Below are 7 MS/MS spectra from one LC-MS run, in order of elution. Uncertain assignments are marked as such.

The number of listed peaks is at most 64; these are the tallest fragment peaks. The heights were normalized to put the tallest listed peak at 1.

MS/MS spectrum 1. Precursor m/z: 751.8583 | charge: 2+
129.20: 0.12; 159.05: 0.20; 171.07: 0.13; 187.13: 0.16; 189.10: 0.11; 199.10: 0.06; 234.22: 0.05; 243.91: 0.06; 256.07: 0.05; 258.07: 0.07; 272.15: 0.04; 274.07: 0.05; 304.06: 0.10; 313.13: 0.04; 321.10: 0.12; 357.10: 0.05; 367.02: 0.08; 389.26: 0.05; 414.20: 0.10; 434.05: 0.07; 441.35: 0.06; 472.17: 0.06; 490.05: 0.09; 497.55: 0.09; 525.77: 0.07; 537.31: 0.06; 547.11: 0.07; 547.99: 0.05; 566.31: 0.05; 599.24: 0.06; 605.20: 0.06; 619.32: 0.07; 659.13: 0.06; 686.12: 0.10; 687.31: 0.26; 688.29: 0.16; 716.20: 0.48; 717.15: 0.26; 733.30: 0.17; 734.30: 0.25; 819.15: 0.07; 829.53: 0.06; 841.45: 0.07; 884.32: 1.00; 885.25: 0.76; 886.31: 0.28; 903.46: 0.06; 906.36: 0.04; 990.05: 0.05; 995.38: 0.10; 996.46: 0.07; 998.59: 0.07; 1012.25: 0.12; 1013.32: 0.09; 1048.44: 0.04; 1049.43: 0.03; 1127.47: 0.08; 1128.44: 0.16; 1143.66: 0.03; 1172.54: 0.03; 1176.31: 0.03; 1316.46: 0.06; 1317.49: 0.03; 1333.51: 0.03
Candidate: SVSTDQPAPANGMAR selected as M+1, very high
Modified residues: none
Molecular formula: C60H100N20O23S
Theoretical neutral mass: 1500.6991 Da
Order taken from the database: S1-V2, P7-A8, A10-N11, G12-R15
Fragment annotation:
159.05 → a2
187.13 → b2
256.07 → b3-18
274.07 → b3
357.10 → b4-18
434.05 → y4
472.17 → b5-18
490.05 → b5
619.32 → y6
687.31 → a7
716.20 → y7
717.15 → y7 M+1
884.32 → y9
995.38 → y10-17
996.46 → y10-17 M+1
1012.25 → y10
1013.32 → y10 M+1
1127.47 → y11

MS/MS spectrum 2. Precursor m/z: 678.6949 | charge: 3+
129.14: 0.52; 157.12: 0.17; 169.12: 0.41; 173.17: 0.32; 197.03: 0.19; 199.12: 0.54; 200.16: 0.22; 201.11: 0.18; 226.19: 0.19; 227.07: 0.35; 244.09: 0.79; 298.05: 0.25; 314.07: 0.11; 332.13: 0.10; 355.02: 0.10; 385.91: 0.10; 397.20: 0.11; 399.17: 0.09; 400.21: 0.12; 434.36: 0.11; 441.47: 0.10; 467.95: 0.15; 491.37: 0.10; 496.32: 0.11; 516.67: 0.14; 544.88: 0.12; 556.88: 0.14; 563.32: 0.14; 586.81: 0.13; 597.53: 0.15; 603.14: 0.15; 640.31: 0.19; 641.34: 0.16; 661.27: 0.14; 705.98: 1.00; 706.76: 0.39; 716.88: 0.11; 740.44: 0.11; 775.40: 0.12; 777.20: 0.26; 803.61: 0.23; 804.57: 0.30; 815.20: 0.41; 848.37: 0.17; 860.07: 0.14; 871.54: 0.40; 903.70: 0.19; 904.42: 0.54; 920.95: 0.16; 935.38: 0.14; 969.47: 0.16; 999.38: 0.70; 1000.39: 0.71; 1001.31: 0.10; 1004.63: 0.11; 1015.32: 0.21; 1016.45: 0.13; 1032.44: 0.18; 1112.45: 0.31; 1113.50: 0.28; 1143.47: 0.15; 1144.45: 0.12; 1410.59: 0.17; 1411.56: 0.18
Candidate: LLAEPVPGIKAEPDENNAR selected as M+1, very high
Modified residues: none
Molecular formula: C88H145N25O30
Theoretical neutral mass: 2032.0589 Da
Order taken from the database: E4-V6, P7-G8, A11-E12, P13-D14, E15-R19
Fragment annotation:
199.12 → a2
227.07 → b2
298.05 → b3
399.17 → a4
563.32 → y10-18^2
603.14 → y5
705.98 → y13^2
777.20 → b8
815.20 → y7
904.42 → y17^2
920.95 → b18-18^2
1015.32 → y9
1016.45 → y9 M+1
1143.47 → y10
1144.45 → y10 M+1
1410.59 → y13
1411.56 → y13 M+1

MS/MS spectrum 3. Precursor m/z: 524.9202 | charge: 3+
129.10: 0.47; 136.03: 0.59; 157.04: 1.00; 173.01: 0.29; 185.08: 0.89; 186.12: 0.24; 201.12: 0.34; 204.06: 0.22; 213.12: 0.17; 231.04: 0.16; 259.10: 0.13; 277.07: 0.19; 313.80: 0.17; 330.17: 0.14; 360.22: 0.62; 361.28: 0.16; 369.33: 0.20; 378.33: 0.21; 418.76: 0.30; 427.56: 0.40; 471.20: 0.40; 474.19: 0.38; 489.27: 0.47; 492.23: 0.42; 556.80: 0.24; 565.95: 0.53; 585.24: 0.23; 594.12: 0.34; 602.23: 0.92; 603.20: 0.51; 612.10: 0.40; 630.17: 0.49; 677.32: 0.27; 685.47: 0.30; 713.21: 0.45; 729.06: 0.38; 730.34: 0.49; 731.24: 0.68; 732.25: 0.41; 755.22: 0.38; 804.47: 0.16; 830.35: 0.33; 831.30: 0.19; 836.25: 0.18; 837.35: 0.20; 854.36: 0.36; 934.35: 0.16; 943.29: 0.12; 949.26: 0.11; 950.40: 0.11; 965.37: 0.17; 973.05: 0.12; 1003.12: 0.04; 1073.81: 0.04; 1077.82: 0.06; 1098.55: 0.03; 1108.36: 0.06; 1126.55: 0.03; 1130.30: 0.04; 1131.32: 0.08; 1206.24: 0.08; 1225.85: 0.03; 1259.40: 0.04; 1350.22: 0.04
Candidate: IAEEFEVELERGK and an aluminium ion in place of three protons (+23.958 Da), position not fixed by the fragments, high
Fragment annotation:
129.10 → y1-18
157.04 → a2
185.08 → b2
204.06 → y2
360.22 → y3
361.28 → y3 M+1
369.33 → y6-18^2
378.33 → y6^2
427.56 → y7^2
489.27 → y4
492.23 → y8^2
556.80 → y9-18^2
565.95 → y9^2
585.24 → y5-17
602.23 → y5
630.17 → y10^2
685.47 → b11^2
730.34 → y12^2
755.22 → y6
837.35 → y7-17
854.36 → y7
965.37 → y8-18
1130.30 → y9
1259.40 → y10

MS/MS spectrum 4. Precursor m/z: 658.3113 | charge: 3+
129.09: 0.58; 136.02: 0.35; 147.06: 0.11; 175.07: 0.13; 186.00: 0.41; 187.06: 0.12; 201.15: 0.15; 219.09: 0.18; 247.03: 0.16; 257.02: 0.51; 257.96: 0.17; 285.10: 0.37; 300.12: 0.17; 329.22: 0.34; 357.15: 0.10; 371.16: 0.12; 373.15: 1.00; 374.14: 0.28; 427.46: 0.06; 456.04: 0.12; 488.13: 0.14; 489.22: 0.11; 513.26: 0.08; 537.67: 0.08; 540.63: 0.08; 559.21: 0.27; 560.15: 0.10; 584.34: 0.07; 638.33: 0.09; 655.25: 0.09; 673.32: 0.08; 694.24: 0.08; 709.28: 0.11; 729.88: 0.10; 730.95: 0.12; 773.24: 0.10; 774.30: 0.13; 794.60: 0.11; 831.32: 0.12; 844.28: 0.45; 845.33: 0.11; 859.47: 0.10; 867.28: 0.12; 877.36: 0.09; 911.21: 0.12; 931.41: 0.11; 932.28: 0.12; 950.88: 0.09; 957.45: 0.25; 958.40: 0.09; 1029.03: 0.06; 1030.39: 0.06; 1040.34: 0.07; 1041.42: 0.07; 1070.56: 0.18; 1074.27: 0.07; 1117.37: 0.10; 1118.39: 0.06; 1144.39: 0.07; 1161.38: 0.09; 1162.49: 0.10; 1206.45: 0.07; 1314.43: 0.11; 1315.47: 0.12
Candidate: AGGVVEAAISYTGDVADPTR plus an aluminium ion in place of three protons (+23.958 Da), site not determined, high
Fragment annotation:
129.09 → b2
136.02 → immonium Y
175.07 → y1
186.00 → b3
257.02 → b6^2 or a4
285.10 → b4
373.15 → y3
374.14 → y3 M+1
488.13 → y4
513.26 → b6
559.21 → y5
560.15 → y5 M+1
584.34 → b7
655.25 → b8
730.95 → y14^2
1315.47 → b14

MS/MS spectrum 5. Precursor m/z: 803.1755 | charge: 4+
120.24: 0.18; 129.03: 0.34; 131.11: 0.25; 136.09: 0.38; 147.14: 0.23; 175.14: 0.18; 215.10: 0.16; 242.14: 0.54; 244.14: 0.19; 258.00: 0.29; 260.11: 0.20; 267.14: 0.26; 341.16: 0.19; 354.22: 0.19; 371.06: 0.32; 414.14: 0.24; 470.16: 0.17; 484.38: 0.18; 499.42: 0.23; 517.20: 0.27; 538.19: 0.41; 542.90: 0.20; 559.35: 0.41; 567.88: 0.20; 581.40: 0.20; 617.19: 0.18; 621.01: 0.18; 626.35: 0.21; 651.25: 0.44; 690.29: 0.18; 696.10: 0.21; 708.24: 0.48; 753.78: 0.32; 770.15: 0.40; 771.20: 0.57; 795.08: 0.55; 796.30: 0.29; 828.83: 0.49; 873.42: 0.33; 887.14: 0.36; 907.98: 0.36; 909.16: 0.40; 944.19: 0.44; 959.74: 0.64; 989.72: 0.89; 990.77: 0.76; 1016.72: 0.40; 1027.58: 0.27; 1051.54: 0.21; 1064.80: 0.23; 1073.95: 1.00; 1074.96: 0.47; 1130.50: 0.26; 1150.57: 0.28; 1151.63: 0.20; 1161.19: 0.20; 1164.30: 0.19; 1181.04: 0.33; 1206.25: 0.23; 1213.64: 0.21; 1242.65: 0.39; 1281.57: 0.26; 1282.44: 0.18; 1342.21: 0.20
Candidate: IQELEIALGLRNPSGEEEASQGAVEALTKR selected as M+1, moderate; else IQELEIALGLRN[+0.9840]PSGEEEASQGAVEALTKR, very low
A deamidated peptide is hard to tell from a heavier isotope of the unmodified one.
Fragment annotation (top candidate):
371.06 → b3
517.20 → y4
887.14 → y8
909.16 → y26^3
944.19 → y9
989.72 → b18^2 or y28^3
1064.80 → y20^2
1161.19 → b22^2
1206.25 → y23^2

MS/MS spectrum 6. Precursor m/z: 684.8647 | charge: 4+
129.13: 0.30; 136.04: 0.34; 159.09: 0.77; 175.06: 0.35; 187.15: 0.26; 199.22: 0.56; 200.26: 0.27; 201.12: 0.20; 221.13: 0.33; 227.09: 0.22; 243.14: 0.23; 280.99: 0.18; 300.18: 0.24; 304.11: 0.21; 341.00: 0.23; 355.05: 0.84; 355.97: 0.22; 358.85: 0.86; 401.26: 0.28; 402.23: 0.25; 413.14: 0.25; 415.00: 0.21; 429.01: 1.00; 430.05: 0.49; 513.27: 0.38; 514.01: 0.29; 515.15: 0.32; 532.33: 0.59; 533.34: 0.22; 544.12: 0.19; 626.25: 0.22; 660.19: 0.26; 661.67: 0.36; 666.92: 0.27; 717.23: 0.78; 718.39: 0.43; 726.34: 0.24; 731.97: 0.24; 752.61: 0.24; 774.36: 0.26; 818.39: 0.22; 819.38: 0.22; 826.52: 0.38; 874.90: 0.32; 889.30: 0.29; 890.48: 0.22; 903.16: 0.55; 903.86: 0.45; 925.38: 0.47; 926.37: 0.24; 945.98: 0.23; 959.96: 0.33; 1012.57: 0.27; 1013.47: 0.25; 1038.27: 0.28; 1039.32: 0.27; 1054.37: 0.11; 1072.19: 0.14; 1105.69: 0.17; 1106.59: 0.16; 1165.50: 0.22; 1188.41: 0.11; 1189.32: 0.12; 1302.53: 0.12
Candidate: ILWIDEKNLTAHIEAGITGQDLER selected as M+1, very high
Modified residues: none
Molecular formula: C121H195N33O39
Theoretical neutral mass: 2734.4290 Da
Order taken from the database: D5-N8, L9-I13, E14-G16, D21-L22
Fragment annotation:
159.09 → immonium W
175.06 → y1
199.22 → a2
227.09 → b2
304.11 → y2
413.14 → b3
532.33 → y4
533.34 → y4 M+1
660.19 → y5
717.23 → y6
718.39 → y6 M+1
774.36 → b13^2
818.39 → y7
874.90 → b15^2 or y23^3
903.16 → b16^2
959.96 → b17^2
1012.57 → b8
1105.69 → y20^2
1188.41 → y11

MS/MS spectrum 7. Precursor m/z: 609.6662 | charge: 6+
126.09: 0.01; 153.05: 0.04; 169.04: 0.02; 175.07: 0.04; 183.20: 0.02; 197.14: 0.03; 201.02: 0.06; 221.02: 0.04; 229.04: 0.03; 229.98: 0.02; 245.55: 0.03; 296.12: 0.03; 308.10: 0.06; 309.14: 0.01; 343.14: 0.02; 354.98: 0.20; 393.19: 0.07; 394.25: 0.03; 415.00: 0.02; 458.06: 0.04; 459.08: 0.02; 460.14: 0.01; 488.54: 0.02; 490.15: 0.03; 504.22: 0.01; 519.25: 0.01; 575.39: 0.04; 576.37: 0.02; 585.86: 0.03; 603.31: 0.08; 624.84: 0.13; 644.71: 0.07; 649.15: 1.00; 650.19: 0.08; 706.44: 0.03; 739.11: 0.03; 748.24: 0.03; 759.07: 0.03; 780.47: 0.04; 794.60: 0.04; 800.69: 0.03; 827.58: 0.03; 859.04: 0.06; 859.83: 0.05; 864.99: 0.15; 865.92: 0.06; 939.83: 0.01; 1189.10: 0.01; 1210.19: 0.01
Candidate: SLSPTYIELM[+15.9949]RPVSELIRPRSKPAEVREPER selected as M+1, moderate
Fragment annotation:
175.07 → y1
201.02 → b2
393.19 → y6^2
649.15 → b6
650.19 → b6 M+1

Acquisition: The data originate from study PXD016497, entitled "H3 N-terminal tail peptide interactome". This sample is of Xenopus laevis origin. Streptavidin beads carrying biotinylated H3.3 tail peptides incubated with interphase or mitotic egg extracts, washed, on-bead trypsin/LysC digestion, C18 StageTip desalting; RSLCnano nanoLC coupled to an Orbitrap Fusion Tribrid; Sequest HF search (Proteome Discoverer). Recorded for this sample: material: egg extract; extract: biotinylated H3.3 N-terminal tail peptide pull-down, streptavidin beads. Proteins were digested with trypsin. MS/MS fragmentation: HCD. Low-resolution MS/MS; allow 0.5 m/z on fragment masses.